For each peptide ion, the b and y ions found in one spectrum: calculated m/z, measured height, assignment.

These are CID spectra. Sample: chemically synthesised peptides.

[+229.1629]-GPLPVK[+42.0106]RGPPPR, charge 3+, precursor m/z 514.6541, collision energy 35
175.119 (6) (y1)
185.116 (2) (y3++)
233.642 (2) (y4++)
262.153 (2) (y5++)
272.172 (4) (y2)
287.192 (9) (b1)
340.204 (4) (y6++)
369.224 (4) (y3)
384.244 (2) (b2)
425.256 (2) (y7++)
466.277 (18) (y4)
474.791 (1) (y8++)
497.328 (50) (b3)
523.299 (40) (y5)
538.843 (44) (b8++)
579.859 (2) (y10++)
587.369 (13) (b9++)
594.381 (2) (b4)
628.385 (27) (y11++)
635.895 (16) (b10++)
679.400 (2) (y6)
684.422 (35) (b11++)
693.450 (100) (b5)
863.555 (8) (b6)
1045.626 (1) (y9)

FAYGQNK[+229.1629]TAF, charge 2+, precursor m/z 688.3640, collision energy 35
219.113 (3) (b2)
237.123 (1) (y2)
338.171 (4) (y3)
382.176 (6) (b3)
439.198 (4) (b4)
469.269 (4) (y6++)
497.780 (9) (y7++)
519.782 (19) (b7++)
567.256 (8) (b5)
570.306 (40) (b8++)
579.311 (100) (y8++)
605.825 (95) (b9++)
614.830 (14) (y9++)
681.299 (2) (b6)
695.429 (10) (y4)
809.472 (24) (y5)
937.530 (9) (y6)
994.552 (30) (y7)
1038.557 (14) (b7)
1139.605 (1) (b8)
1157.615 (4) (y8)

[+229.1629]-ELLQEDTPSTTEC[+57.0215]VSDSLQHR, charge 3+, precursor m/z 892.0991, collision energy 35
312.178 (3) (y2)
359.213 (5) (b1)
421.709 (2) (y7++)
440.236 (8) (y3)
471.244 (3) (y8++)
472.297 (8) (b2)
551.259 (3) (y9++)
553.320 (7) (y4)
585.381 (11) (b3)
615.780 (5) (y10++)
640.353 (28) (y5)
666.304 (3) (y11++)
713.440 (30) (b4)
716.828 (3) (y12++)
755.379 (20) (y6)
760.344 (5) (y13++)
808.870 (44) (y14++)
842.482 (54) (b5)
859.394 (100) (y15++)
916.908 (2) (y16++)
941.480 (18) (y8)
957.509 (36) (b6)
981.429 (10) (y17++)
1045.458 (2) (y18++)
1058.557 (64) (b7)
1101.511 (26) (y9)
1102.000 (16) (y19++)
1158.542 (2) (y20++)
1230.553 (11) (y10)
1242.641 (8) (b9)
1250.589 (11) (b20++)
1331.601 (8) (y11)
1343.689 (7) (b10)
1432.649 (3) (y12)
1444.737 (2) (b11)
1519.681 (2) (y13)
1573.779 (3) (b12)
1616.733 (5) (y14)

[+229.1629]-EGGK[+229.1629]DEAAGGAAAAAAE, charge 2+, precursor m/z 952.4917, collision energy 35
359.213 (3) (b1)
473.256 (11) (b3)
608.832 (5) (b8++)
637.343 (3) (b9++)
665.854 (10) (b10++)
688.326 (1) (y9)
701.372 (30) (b11++)
716.367 (1) (y14++)
736.891 (55) (b12++)
759.363 (1) (y10)
772.409 (80) (b13++)
773.389 (3) (y16++)
807.928 (100) (b14++)
830.514 (4) (b4)
843.447 (100) (b15++)
878.965 (60) (b16++)
945.541 (4) (b5)
1074.583 (4) (b6)
1145.620 (5) (b7)
1216.657 (6) (b8)
1273.679 (2) (b9)
1330.700 (2) (b10)
1401.737 (4) (b11)
1472.775 (2) (b12)
1543.812 (3) (b13)
1545.771 (3) (y16)

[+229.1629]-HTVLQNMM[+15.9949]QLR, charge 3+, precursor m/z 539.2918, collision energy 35
175.119 (9) (y1)
234.642 (3) (b2++)
284.176 (23) (b3++)
288.203 (8) (y2)
340.718 (39) (b4++)
347.672 (7) (y5++)
367.229 (6) (b1)
404.694 (100) (y6++)
416.262 (13) (y3)
461.769 (43) (b6++)
468.277 (23) (b2)
525.265 (70) (y8++)
563.297 (36) (y4)
567.345 (80) (b3)
574.799 (2) (y9++)
600.807 (14) (b8++)
664.836 (19) (b9++)
680.429 (36) (b4)
694.337 (23) (y5)
721.378 (36) (b10++)
808.380 (54) (y6)
922.531 (3) (b6)
936.439 (12) (y7)
1049.523 (4) (y8)
1053.571 (1) (b7)

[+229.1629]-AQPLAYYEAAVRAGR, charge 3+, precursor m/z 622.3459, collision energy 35
175.119 (1) (y1)
230.143 (25) (y4++)
232.140 (3) (y2)
279.677 (2) (y5++)
301.207 (24) (b1)
303.178 (13) (y3)
315.196 (3) (y6++)
350.714 (49) (y7++)
415.236 (7) (y8++)
429.266 (68) (b2)
459.279 (5) (y4)
496.767 (8) (y9++)
526.319 (5) (b3)
558.347 (14) (y5)
578.299 (19) (y10++)
629.384 (4) (y6)
639.403 (26) (b4)
670.359 (7) (y12++)
700.421 (18) (y7)
710.440 (94) (b5)
718.886 (100) (y13++)
781.930 (22) (b12++)
782.915 (38) (y14++)
817.449 (8) (b13++)
829.464 (11) (y8)
845.959 (35) (b14++)
873.503 (64) (b6)
992.527 (7) (y9)
1036.567 (8) (b7)
1155.591 (3) (y10)
1165.609 (18) (b8)
1226.628 (2) (y11)
1236.646 (2) (b9)
1307.683 (1) (b10)

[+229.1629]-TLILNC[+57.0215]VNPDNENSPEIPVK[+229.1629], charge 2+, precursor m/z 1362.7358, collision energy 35
444.302 (10) (b2)
475.344 (2) (y2)
557.386 (21) (b3)
572.397 (100) (y3)
670.470 (17) (b4)
685.481 (17) (y4)
784.513 (18) (b5)
814.524 (2) (y5)
911.576 (41) (y6)
944.544 (22) (b6)
998.608 (14) (y7)
1043.612 (29) (b7)
1112.651 (17) (y8)
1141.088 (8) (y18++)
1157.655 (74) (b8)
1241.694 (6) (y9)
1254.708 (5) (b9)
1369.735 (13) (b10)
1470.764 (4) (y11)
1483.778 (8) (b11)
1567.817 (48) (y12)
1612.820 (11) (b12)
1681.859 (19) (y13)
1726.863 (10) (b13)
1780.928 (5) (y14)
1813.895 (19) (b14)
1940.958 (5) (y15)

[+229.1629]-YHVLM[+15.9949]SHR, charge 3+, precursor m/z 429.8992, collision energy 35
175.119 (11) (y1)
200.109 (2) (y3++)
265.650 (25) (b2++)
273.626 (5) (y4++)
312.178 (3) (y2)
315.184 (57) (b3++)
330.168 (28) (y5++)
371.726 (39) (b4++)
379.703 (32) (y6++)
393.234 (7) (b1)
399.210 (24) (y3)
445.244 (16) (b5++)
448.232 (2) (y7++)
488.760 (8) (b6++)
530.292 (100) (b2)
546.245 (47) (y4)
557.289 (12) (b7++)
629.361 (34) (b3)
659.329 (35) (y5)
742.445 (3) (b4)
758.398 (3) (y6)
889.480 (1) (b5)